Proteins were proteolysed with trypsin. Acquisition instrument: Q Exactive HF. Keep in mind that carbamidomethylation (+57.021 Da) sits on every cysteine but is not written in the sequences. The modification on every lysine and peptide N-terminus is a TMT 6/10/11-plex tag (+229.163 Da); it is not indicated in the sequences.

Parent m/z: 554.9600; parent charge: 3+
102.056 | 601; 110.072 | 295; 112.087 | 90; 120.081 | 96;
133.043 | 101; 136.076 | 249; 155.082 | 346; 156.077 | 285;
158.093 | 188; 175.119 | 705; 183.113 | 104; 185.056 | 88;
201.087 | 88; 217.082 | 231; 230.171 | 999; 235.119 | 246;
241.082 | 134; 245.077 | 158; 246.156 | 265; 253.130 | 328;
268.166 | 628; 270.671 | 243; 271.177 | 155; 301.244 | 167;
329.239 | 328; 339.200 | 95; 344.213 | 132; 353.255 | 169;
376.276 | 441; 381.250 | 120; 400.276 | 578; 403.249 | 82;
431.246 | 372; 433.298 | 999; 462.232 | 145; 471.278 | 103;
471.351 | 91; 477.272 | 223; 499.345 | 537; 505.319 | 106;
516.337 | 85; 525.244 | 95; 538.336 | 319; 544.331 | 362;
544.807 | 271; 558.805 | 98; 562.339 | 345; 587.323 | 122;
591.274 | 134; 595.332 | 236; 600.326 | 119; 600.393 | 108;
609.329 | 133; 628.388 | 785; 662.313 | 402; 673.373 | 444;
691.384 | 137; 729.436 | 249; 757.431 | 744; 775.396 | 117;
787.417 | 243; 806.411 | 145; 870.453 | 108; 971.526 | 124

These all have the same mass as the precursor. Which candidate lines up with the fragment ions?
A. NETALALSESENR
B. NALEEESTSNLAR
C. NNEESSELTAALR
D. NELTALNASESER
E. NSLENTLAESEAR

E fits best. A count of matched b and y ions gives 2 for A, 3 for B, 2 for C, 2 for D and 11 for E.

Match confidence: 90%
Peak identities: 175.119 is y1, 246.156 is y2, 462.232 is y4, 591.274 is y5, 662.313 is y6, 775.396 is y7, 344.213 is b1, 431.246 is b2, 544.331 is b3, 673.373 is b4, 787.417 is b5, 158.093 is y1-NH3, 870.453 is b6-H2O, 403.249 is a2, 516.337 is a3, 102.056 is E immonium, 112.087 is R-NH3 immonium, 230.171 is tag ion
Looks chimeric with: VAVEEVDEEGK, charge 3, m/z 554.64; its peaks: 376.276 is y1, 400.276 is b2, 433.298 is y2, 499.345 is b3, 562.339 is y3, 628.388 is b4, 691.384 is y4, 757.431 is b5, 806.411 is y5, 971.526 is b7